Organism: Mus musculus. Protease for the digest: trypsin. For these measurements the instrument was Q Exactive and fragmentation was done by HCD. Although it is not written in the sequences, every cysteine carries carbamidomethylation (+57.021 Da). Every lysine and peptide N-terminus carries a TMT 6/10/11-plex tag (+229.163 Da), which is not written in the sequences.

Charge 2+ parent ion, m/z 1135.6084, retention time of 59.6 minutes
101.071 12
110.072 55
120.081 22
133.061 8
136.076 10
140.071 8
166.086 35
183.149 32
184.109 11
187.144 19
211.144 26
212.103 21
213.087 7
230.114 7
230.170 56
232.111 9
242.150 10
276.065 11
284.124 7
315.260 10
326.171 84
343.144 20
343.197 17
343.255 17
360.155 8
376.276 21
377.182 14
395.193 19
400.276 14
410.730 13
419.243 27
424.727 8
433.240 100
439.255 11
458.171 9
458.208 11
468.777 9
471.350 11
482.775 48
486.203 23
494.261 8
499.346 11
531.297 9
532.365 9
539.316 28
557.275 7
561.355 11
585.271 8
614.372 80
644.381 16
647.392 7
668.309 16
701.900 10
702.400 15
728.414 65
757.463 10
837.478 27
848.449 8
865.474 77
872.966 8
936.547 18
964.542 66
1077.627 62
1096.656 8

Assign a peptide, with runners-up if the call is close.
IGVDNHVLPLDCVTLQTF (0.99)

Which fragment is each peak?
101.071 Q immonium, 110.072 H immonium, 120.081 F immonium, 166.086 y1, 183.149 internal LP-CO, 211.144 internal LP, 212.103 internal QT-H2O, 230.114 internal QT, 230.170 cleaved tag, 242.150 internal LQ, 276.065 internal DC, 315.260 a1, 326.171 internal PLD, 343.197 internal TLQ, 343.255 b1, 377.182 y3-H2O, 395.193 y3, 400.276 b2, 439.255 internal LPLD, 471.350 a3, 486.203 internal PLDC, 499.346 b3, 585.271 internal PLDCV, 614.372 b4, 644.381 b10++, 701.900 b11++, 702.400 b11++ isotope, 728.414 b5, 837.478 a6, 848.449 b6-NH3, 865.474 b6, 872.966 b14-H2O++, 936.547 a7, 964.542 b7, 1077.627 b8

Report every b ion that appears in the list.
b1, b2, b3, b4, b5, b6, b7, b8, b10 and b11.

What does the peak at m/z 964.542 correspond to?
The ion b7 gives the peak at m/z 964.542; it corresponds to the first 7 residues (IGVDNHV), charge 1+.

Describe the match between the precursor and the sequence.
The theoretical value, m/z 1135.6062, yields a relative error of +1.9 ppm.

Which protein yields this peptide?
Glycogen debranching enzyme (Agl, F8VPN4), residues 115 to 132.